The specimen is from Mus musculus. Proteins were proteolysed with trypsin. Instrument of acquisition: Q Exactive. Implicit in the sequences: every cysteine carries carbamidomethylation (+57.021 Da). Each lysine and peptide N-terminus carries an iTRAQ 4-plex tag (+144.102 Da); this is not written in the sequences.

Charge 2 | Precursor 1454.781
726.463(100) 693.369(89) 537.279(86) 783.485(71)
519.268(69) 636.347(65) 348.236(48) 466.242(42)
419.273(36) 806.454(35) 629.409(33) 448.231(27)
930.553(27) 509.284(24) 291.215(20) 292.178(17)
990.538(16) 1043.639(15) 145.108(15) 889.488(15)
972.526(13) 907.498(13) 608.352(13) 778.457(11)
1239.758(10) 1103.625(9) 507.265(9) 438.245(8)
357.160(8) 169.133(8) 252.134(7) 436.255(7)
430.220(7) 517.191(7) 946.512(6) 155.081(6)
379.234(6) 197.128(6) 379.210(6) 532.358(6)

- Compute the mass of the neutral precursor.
  With 1.00728 as the proton mass, (m/z − 1.00728) × 2 = 2907.547 Da.

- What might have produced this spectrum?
  FSSAVGLTTIVECCPVLFGPPLAGK (99%)

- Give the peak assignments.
  145.11 (whole tag), 155.08 (int. GP), 169.13 (int. PV-CO), 197.13 (int. PV), 252.13 (int. GPP), 291.22 (y1), 292.18 (b1), 348.24 (y2), 357.16 (int. CPV), 379.21 (b2), 379.23 (int. PPLA), 419.27 (y3), 436.26 (int. PPLAG), 438.25 (a3), 448.23 (b3-H2O), 466.24 (b3), 509.28 (a4), 517.19 (int. CCPV), 519.27 (b4-H2O), 532.36 (y4), 537.28 (b4), 608.35 (a5), 629.41 (y5), 636.35 (b5), 693.37 (b6), 726.46 (y6), 778.46 (a7), 783.49 (y7), 806.45 (b7), 889.49 (b8-H2O), 907.50 (b8), 930.55 (y8), 990.54 (b9-H2O), 1043.64 (y9), 1103.63 (b10-H2O), 1239.76 (y11)

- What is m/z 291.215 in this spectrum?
  For m/z 291.215, the assignment is y1: the last residue (K), charge 1+.

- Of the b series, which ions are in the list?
  b1, b2, b3, b4, b5, b6, b7 and b8.

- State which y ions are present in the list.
  y1, y2, y3, y4, y5, y6, y7, y8, y9 and y11.

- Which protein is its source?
  Monocarboxylate transporter 2 (Slc16a7, O70451), residues 370 to 394.